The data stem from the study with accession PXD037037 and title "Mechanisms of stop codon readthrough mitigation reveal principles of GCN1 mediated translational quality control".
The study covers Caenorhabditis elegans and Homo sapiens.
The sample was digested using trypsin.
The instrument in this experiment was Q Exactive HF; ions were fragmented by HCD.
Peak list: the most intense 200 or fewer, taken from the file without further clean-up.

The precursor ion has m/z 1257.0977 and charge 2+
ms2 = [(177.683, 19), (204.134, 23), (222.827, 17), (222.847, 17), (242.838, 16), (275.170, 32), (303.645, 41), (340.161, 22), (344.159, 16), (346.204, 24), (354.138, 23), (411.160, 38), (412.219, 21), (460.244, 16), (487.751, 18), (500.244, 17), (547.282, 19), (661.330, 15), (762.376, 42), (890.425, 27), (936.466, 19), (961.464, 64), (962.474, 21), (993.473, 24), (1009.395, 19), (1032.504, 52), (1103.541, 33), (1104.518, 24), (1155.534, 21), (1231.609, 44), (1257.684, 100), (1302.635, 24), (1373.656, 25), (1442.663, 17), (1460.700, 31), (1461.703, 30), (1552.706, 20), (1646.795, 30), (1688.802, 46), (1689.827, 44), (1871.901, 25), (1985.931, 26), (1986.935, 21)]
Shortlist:
1. EAGGGGVGGPGAK(+58.01)SAAQAAAQTNSNAAGK (0.75)
2. none of these (0.25)
Assignments:
ion	m/z
y_2	204.134
y_3	275.170
y_4	346.204
b_5-H2O	354.138
b_6-H2O	411.160
internal-PGAK(+58.01)	412.219
y_5	460.244
y_6	547.282
y_7	661.330
y_8	762.376
y_9	890.425
y_20 2+	936.466
y_10	961.464
y_10 13C	962.474
y_22 2+	993.473
y_11	1032.504
y_12	1103.541
b_27 2+	1155.534
y_13	1231.609
y_14	1302.635
y_15	1373.656
y_16-H2O	1442.663
y_16	1460.700
y_16 13C	1461.703
b_19	1552.706
y_17	1646.795
y_20	1871.901
y_22	1985.931
y_22 13C	1986.935